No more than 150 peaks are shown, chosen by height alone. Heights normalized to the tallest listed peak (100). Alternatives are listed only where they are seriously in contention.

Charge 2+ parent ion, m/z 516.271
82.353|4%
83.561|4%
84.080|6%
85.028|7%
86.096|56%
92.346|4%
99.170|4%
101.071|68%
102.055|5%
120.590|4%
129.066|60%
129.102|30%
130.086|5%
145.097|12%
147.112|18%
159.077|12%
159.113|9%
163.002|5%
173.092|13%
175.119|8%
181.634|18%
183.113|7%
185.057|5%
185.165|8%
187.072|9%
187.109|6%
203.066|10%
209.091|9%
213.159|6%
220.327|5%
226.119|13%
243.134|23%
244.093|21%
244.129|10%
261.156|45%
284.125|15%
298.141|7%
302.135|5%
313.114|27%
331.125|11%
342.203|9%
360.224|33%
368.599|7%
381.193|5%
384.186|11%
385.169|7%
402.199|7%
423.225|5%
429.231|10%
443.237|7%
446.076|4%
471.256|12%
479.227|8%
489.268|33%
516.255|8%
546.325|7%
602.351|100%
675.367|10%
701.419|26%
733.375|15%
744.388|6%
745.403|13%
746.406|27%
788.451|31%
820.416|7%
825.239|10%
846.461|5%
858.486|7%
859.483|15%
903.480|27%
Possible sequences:
1) GADSVLEVNK 99%
Mods: none; Chemical formula: C43H74N12O17; Monoisotopic mass: 1030.5295 Da; Intensity explained: 70%; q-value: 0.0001; Neutral mass: 1030.527 Da
Peaks accounted for:
147.112: y1
261.156: y2
360.224: y3
489.268: y4
602.351: y5
701.419: y6
788.451: y7
903.480: y8
129.066: b2
244.093: b3
331.125: b4
129.102: y1-H2O
130.086: y1-NH3
244.129: y2-NH3
471.256: y4-H2O
443.237: y8-H2O²⁺
313.114: b4-H2O
101.071: a2
159.077: AD-CO internal
159.113: SV-CO internal
185.057: DS-H2O internal
185.165: VL-CO internal
187.072: AD internal
187.109: SV internal
203.066: DS internal
213.159: VL internal
243.134: LE internal
284.125: DSV-H2O internal
302.135: DSV internal
342.203: VLE internal
84.080: immonium K-NH3
86.096: immonium L/I
102.055: immonium E

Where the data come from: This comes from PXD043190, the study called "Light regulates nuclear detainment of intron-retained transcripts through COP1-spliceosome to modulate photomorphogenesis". Sample source (organism): Arabidopsis thaliana. Sample conditions: genotype: DCS1 overexpression (YFP tag); treatment: immunoprecipitation bait DCS1 (YFP tag). The peptides come from proteins digested with trypsin. For these measurements the instrument was Orbitrap Fusion and fragmentation was done by HCD.